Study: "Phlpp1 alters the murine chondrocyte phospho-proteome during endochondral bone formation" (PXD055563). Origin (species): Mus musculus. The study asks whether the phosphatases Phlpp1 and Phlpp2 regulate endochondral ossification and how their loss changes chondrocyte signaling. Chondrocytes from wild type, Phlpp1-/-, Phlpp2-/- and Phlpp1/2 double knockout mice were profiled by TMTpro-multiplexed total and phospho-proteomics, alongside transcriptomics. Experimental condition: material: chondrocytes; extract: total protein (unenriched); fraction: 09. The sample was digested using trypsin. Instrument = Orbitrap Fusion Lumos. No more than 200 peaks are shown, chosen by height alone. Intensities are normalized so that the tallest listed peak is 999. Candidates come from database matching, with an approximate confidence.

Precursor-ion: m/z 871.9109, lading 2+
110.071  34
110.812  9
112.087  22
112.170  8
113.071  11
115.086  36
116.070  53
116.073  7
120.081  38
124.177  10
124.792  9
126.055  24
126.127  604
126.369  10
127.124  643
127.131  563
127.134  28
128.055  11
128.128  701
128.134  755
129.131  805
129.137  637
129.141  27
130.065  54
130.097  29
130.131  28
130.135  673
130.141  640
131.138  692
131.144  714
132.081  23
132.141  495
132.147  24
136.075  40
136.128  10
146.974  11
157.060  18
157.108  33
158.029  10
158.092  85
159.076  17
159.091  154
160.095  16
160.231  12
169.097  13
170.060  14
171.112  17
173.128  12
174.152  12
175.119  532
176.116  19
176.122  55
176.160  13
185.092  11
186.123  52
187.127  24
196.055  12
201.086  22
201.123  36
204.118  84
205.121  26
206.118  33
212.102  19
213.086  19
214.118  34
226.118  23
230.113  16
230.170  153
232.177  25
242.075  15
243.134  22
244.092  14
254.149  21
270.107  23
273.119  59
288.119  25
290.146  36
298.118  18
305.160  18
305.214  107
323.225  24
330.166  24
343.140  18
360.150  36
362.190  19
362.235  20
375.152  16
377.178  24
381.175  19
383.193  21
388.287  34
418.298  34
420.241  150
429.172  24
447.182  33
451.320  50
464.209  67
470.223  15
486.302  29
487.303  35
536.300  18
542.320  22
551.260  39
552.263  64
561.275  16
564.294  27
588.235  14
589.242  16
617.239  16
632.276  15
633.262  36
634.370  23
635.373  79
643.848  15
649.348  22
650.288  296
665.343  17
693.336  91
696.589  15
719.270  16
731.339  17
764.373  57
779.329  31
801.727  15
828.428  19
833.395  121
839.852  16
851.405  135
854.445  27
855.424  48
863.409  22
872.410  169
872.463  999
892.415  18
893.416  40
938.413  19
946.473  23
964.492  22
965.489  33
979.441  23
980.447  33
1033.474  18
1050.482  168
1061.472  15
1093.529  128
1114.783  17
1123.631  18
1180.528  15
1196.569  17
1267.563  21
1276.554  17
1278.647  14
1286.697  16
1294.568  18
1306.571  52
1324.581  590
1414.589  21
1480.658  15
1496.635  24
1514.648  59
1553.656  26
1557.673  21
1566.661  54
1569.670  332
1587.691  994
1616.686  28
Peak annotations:
ion	m/z
y1	175.119
y2	290.146
y3	377.178
y4	464.209
y5	650.288
y6	779.329
y7	892.415
y8	979.441
y9	1050.482
b1	420.241
b3	564.294
b4	693.336
b5	764.373
b6	851.405
b7	964.492
b8	1093.529
y1-H2O	157.108
y1-NH3	158.092
y2-NH3	273.119
y3-NH3	360.150
y4-NH3	447.182
y5-H2O	632.276
y5-NH3	633.262
b6-H2O	833.395
b7-H2O	946.473
a3	536.300
a4	665.343
int SEA-H2O	270.107
int SEA	288.119
int SLE	330.166
int SEAS	375.152
Imm-R-NH3	112.087
Imm-W	159.091
whole tag	305.214
tag reporter	126.127
tag reporter	127.124
tag reporter	127.131
tag reporter	127.134
tag reporter	128.128
tag reporter	128.134
tag reporter	129.131
tag reporter	129.137
tag reporter	129.141
tag reporter	130.131
tag reporter	130.135
tag reporter	130.141
tag reporter	131.138
tag reporter	131.144
tag reporter	132.141
tag reporter	132.147
Imm-W M+1	160.095
y1 M+1	176.122
Peptide: [+304.2071]-DGSEASLEWSSDR (99%)
Mods: a TMTpro tag on the N-terminus
Chemical formula: C66[13C]7H112N18[15N]2O29
Theoretical neutral mass: 1741.8080 Da
Error: -0.4 ppm
Matched intensity: 65%
Bonds covered: 11 of 12
Measured neutral mass: 1741.807 Da
Stretches of unproven order: G2-S3